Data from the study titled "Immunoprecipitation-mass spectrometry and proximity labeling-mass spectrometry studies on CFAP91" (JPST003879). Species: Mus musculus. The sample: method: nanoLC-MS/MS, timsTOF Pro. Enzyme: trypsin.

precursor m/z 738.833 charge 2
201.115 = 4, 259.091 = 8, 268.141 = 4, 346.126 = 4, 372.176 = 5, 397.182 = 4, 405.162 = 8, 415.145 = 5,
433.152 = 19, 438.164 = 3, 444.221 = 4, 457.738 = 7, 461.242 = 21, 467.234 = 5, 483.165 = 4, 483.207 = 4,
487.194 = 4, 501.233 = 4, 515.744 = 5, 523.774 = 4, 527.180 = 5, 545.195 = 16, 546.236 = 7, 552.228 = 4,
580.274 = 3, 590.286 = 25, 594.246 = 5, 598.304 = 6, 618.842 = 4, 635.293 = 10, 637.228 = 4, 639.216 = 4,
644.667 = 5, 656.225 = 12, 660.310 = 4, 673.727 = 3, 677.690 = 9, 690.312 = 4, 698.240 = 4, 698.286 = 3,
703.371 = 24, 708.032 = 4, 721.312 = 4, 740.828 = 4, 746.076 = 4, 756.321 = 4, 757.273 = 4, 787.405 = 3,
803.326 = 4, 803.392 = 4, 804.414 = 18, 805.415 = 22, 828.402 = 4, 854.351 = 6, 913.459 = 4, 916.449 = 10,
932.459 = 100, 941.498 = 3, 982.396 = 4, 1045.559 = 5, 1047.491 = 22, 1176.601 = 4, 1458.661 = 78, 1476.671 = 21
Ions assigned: 461.24 = y4, 590.29 = y5 +E, 703.37 = y6 +I, 804.41 = y7 +T, 932.46 = y8 +Q, 1047.49 = y9 +D, 545.20 = b4, 444.22 = y4-NH3, 457.74 = y8-H2O++, 515.74 = y9-NH3++, 527.18 = b4-H2O, 656.23 = b5-NH3, 757.27 = b6-NH3
First choice: QDWDQTIETGQR
Est. probability: 99%
Also possible: nothing close
Modifications: none
Elemental formula: C61H93N19O24
Theoretical neutral mass: 1475.6641 Da
Explained intensity: 42%
Precursor neutral mass: 1475.651 Da